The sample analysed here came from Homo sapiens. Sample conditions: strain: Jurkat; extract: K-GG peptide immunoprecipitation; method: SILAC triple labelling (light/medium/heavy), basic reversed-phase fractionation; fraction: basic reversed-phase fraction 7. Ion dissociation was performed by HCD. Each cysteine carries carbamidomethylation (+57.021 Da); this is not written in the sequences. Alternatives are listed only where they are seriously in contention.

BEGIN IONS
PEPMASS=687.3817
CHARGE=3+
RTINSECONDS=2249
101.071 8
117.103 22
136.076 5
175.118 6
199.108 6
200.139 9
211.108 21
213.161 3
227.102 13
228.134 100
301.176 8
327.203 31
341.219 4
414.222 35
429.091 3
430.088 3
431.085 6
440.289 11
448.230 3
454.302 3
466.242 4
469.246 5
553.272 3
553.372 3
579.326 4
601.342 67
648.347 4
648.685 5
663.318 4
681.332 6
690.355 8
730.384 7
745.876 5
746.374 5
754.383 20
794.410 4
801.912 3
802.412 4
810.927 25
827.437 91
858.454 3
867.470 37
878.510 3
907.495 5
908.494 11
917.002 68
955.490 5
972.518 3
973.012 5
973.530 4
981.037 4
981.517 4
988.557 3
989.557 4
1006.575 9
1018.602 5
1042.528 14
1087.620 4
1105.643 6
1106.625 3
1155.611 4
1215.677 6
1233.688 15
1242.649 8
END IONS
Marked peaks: 101.07 imm. Q | 199.11 internal-Q[Deamidated]P-CO | 200.14 a_2 | 211.11 b_2-NH3 | 227.10 internal-Q[Deamidated]P | 228.13 b_2 | 327.20 b_3 | 440.29 b_4 | 454.30 internal-QVLL | 469.25 y_8-H2O(2+) | 553.37 b_5 | 690.36 y_12(2+) | 745.88 y_14-NH3(2+) | 746.37 y_14-NH3(2+) iso1 | 754.38 y_14(2+) | 801.91 y_15-H2O(2+) | 802.41 y_15-NH3(2+) | 810.93 y_15(2+) | 858.45 y_16-H2O(2+) | 867.47 y_16(2+) | 908.49 y_17-NH3(2+) | 917.00 y_17(2+) | 972.52 y_18-NH3(2+) | 973.01 y_18-NH3(2+) iso1 | 981.04 y_18(2+) | 1018.60 b_10 | 1042.53 y_9 | 1087.62 b_11-H2O | 1105.64 b_11 | 1155.61 y_10 | 1242.65 y_11
Sequence: VQVLLGAHSLSQ[Deamidated]PEPSKRL
Certainty: high
Molecular formula: C91H154N26O28
Matched intensity: 56%
Cleavages seen: 10 of 18
Protein: Complement factor D (CFD, P00746)
Observed mass: 2059.123 Da